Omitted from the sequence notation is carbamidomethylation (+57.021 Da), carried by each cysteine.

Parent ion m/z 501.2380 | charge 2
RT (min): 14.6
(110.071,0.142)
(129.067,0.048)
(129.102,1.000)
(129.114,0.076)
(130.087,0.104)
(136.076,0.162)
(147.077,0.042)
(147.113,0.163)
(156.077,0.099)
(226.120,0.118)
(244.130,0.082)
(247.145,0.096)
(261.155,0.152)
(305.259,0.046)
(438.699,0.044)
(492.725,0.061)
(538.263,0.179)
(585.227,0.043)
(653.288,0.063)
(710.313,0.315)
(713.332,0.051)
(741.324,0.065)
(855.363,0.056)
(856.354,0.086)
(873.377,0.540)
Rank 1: KYGDGGYNK, almost certain
Modifications: none
Chemical formula: C44H64N12O15
Calculated mass: 1000.4614 Da
Share of listed intensity explained: 79%
Cleavages seen: 6 of 8
Protein: Uncharacterized protein (RvY_17139-4, A0A1D1W1J5)
Position in protein: 132-140
Stretches of unproven order: G5-Y7
Fragment annotation:
(110.071,0.142) "?"
(129.067,0.048) "?"
(129.102,1.000) "y1-H2O"
(129.114,0.076) "?"
(130.087,0.104) "y1-NH3"
(136.076,0.162) "immonium Y"
(147.077,0.042) "?"
(147.113,0.163) "y1"
(156.077,0.099) "?"
(226.120,0.118) "?"
(244.130,0.082) "y2-NH3"
(247.145,0.096) "?"
(261.155,0.152) "y2"
(305.259,0.046) "?"
(438.699,0.044) "?"
(492.725,0.061) "p-NH3++"
(538.263,0.179) "y5"
(585.227,0.043) "?"
(653.288,0.063) "y6"
(710.313,0.315) "y7"
(713.332,0.051) "?"
(741.324,0.065) "b7"
(855.363,0.056) "b8"
(856.354,0.086) "y8-NH3"
(873.377,0.540) "y8"

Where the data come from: The study's record names Ramazzottius varieornatus and Hypsibius exemplaris. The sample: material: storage cells; treatment: starved 48 h. Digested with trypsin. Spectra were recorded on Orbitrap Exploris 480 using HCD fragmentation.